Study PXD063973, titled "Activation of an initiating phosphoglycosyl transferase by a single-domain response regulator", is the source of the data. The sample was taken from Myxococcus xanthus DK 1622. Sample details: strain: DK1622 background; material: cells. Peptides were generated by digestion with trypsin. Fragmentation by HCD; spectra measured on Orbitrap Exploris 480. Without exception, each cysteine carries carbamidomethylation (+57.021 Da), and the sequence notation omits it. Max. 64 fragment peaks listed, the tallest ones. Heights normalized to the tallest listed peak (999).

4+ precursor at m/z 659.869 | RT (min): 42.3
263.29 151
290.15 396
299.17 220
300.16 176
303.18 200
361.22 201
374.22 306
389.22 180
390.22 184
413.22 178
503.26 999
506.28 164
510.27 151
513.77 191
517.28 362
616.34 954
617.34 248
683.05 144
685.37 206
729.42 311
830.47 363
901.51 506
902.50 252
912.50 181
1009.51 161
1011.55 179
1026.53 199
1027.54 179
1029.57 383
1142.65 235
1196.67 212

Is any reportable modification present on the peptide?
No.

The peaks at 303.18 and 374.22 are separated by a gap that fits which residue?
Between the peaks lies a gap of 71.04, matching alanine (A), for which the residue mass is 71.04.

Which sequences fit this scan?
FAAVQPAINNLGQVAIQATLLEAAGR
Confidence in the match: secure
Also possible: none in contention

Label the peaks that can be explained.
y3 at 303.18, y4 at 374.22, y5 at 503.26, y6 at 616.34, y7 at 729.42, y8 at 830.47, y9 at 901.51, y10 at 1029.57, y11 at 1142.65, b3 at 290.15, b4 at 389.22, b5 at 517.28, b7 at 685.37, b9 at 912.50, b10 at 1026.53, y6-NH3 2+ at 300.16, y10-H2O at 1011.55, y10-H2O 2+ at 506.28, b10-NH3 at 1009.51, a4 at 361.22, internal AVQ at 299.17, internal AINN at 413.22, internal PAINN at 510.27

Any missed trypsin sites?
No.